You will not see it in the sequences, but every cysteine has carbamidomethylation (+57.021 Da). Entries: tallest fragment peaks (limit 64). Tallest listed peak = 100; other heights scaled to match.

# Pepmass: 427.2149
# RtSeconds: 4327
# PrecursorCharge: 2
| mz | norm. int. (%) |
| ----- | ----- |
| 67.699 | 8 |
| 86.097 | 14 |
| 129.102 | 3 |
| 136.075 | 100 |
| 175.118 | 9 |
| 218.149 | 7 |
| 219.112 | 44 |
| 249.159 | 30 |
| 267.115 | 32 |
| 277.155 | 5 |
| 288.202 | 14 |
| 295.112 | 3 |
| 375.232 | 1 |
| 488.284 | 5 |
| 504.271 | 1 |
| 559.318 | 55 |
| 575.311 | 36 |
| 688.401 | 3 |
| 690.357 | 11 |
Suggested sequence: YMAAELR (99%)
PTMs: none
Intensity explained: 64%
From protein: Oxidoreductase Rmd (rmd, Q88LX7)
Taxon: Pseudomonas putida
Fragment assignments: imm. L/I (86.097); imm. Y (136.075); y1 (175.118); a2 (267.115); y2 (288.202); b2 (295.112); y4 (488.284); y5 (559.318); y6 (690.357)

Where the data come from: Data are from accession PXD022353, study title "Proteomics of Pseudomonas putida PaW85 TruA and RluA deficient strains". The sample was sourced from Pseudomonas putida KT2440. Sample details: strain: PaW85 (KT2440 isogenic); material: whole cells; genotype: rluA deletion; medium: M9 glucose + casamino acids; time: mid-log phase. enzyme=trypsin. For these measurements the instrument was LTQ Orbitrap XL.